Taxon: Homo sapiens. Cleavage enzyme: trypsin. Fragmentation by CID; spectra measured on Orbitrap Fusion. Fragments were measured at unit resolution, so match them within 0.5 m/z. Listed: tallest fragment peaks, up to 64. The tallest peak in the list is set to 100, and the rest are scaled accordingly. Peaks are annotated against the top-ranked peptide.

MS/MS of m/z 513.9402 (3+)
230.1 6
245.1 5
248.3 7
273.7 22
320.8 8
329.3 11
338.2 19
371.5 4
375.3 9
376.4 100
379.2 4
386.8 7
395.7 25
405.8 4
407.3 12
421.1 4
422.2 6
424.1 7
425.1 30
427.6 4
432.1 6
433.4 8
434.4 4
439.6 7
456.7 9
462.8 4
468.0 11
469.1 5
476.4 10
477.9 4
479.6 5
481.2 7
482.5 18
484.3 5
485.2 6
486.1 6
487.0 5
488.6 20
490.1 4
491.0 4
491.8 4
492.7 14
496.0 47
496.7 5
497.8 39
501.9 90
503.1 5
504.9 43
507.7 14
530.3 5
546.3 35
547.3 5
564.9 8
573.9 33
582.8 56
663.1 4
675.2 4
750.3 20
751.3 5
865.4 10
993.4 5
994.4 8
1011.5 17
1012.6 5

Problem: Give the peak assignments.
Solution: [(376.4, "y1 +K[TMT6plex]"), (546.3, "y2 +K[Acetyl]"), (273.7, "y2²⁺"), (338.2, "y3²⁺ +E"), (395.7, "y4²⁺ +D"), (468.0, "y6²⁺ +GS"), (750.3, "b5"), (865.4, "b6 +D"), (433.4, "b6²⁺"), (994.4, "b7 +E"), (497.8, "b7²⁺"), (488.6, "b7-H2O²⁺"), (547.3, "y2 M+1"), (751.3, "b5 M+1")]

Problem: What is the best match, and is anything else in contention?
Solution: [TMT6plex]-FNDGSDEK[Acetyl]K[TMT6plex] (secure, 99%)

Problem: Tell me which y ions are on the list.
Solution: y1, y2, y3, y4 and y6.

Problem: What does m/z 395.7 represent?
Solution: The peak at m/z 395.7 belongs to y4²⁺, i.e. the last 4 residues (DEKK), charge 2+.